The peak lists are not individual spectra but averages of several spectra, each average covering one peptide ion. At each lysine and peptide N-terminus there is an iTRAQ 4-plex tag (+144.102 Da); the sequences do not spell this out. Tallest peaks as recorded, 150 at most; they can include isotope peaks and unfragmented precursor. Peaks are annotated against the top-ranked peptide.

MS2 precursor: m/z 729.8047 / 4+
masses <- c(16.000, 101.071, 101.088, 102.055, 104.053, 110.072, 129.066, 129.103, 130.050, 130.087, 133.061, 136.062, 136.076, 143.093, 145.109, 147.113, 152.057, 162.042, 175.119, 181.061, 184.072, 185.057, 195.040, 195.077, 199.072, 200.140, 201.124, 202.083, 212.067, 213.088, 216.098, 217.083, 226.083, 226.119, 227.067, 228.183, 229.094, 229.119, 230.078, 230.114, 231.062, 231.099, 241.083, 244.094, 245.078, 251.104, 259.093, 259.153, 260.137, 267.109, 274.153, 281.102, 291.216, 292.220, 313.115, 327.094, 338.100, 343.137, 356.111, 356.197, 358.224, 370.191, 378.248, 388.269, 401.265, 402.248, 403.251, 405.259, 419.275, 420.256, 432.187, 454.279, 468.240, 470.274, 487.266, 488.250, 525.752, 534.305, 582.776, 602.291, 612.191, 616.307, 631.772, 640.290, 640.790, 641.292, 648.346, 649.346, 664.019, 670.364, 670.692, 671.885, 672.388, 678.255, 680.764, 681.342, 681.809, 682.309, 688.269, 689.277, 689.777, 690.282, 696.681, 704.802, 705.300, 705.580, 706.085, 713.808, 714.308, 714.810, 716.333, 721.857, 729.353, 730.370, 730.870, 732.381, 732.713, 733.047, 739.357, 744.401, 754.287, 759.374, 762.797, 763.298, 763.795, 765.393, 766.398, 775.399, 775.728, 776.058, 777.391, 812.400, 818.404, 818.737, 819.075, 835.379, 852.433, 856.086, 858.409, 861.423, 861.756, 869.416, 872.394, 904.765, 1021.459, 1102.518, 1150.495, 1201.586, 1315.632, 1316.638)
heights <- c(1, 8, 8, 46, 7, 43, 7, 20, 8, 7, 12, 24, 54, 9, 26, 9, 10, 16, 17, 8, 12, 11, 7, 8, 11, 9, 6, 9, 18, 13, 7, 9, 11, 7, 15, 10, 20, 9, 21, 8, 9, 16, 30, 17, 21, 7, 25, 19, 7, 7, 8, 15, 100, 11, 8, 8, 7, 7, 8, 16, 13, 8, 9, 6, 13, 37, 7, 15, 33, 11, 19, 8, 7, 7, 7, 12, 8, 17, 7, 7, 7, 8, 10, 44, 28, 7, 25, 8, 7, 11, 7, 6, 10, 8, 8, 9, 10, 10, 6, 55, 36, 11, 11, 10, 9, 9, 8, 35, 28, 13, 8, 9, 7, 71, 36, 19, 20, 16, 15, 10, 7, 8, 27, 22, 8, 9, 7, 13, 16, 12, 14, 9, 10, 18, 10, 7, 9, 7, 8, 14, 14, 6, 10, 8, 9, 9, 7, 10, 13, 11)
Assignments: 291.216 = y1 +K | 419.275 = y2 +Q | 534.305 = y3 +D | 648.346 = y4 +N | 777.391 = y5 +E | 1021.459 = y7 +DE | 1150.495 = y8 +E | 488.250 = b3 +VED | 602.291 = b4 +N | 739.357 = b5 +H | 852.433 = b6 +L | 631.772 = b9(2+) +T[Phospho]DN | 689.277 = b10(2+) +D | 762.797 = b11(2+) +M[Oxidation] | 401.265 = y2-H2O | 402.248 = y2-NH3 | 759.374 = y5-H2O | 468.240 = b7-H3PO4(2+) | 525.752 = b8-H3PO4(2+) | 582.776 = b9-H3PO4(2+) | 680.764 = b10-NH3(2+) | 713.808 = b11-H3PO4(2+) | 754.287 = b11-NH3(2+) | 101.071 = Q immonium | 102.055 = E immonium | 104.053 = M immonium | 110.072 = H immonium | 145.109 = tag ion | 292.220 = y1 M+1 | 403.251 = y2-NH3 M+1 | 649.346 = y4 M+1 | 689.777 = b10(2+) M+1 | 690.282 = b10(2+) M+2 | 714.308 = b11-H3PO4(2+) M+1 | 714.810 = b11-H3PO4(2+) M+2 | 763.298 = b11(2+) M+1 | 763.795 = b11(2+) M+2
Top candidate: VEDNHLT[Phospho]DNDM[Oxidation]IEEDEENDQK
Confidence: firm
Elemental formula: C108[13C]6H179N30[15N]2O53PS; Theoretical neutral mass: 2915.1896 Da; Explained intensity: 35%; Bond coverage: 14 of 20; Order not shown by the fragments: V1-D3, T7-N9, I12-E13, D15-E16

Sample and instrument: Species sampled: Plasmodium falciparum. The fragments were produced by HCD.